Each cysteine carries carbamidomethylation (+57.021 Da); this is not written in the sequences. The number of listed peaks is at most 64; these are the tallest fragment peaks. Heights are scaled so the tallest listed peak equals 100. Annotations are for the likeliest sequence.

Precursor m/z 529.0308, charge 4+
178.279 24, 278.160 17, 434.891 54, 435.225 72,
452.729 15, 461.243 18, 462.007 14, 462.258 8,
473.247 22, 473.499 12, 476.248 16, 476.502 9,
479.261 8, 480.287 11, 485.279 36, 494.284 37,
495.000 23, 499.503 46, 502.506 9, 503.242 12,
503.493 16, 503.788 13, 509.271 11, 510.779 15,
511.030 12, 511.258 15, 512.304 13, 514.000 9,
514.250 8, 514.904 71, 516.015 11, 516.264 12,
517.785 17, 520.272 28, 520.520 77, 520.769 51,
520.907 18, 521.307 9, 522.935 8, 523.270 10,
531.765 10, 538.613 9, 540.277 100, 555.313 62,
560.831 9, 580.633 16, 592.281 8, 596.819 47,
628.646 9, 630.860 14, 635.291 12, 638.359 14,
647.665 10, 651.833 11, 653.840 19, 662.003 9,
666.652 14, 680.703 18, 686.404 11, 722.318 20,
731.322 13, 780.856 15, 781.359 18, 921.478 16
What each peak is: y8++ at 540.277 | y9++ at 596.819 | y10++ at 653.840 | b8++ at 461.243 | b9++ at 517.785 | b8+ at 921.478 | y7++ at 476.248 | b8-NH3++ at 452.729 | b9-NH3++ at 509.271 | y8-NH3++ at 531.765
Candidate: LLHITDNNLQDW[+3.9949]TEIRK
Match probability: 25%
Neutral mass: 2112.094 Da

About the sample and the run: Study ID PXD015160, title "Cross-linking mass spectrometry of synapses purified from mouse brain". The specimen is from Mus musculus. Cross-linking mass spectrometry of mouse hippocampal synaptosomes cross-linked with DSSO to map synaptic protein complexes. Three biologically independent replicates were analysed, each fractionated by strong cation exchange. Sample conditions: material: hippocampal synaptosomes; treatment: DSSO cross-linking. enzyme=trypsin. The instrument was LTQ Orbitrap, and the fragmentation method was CID.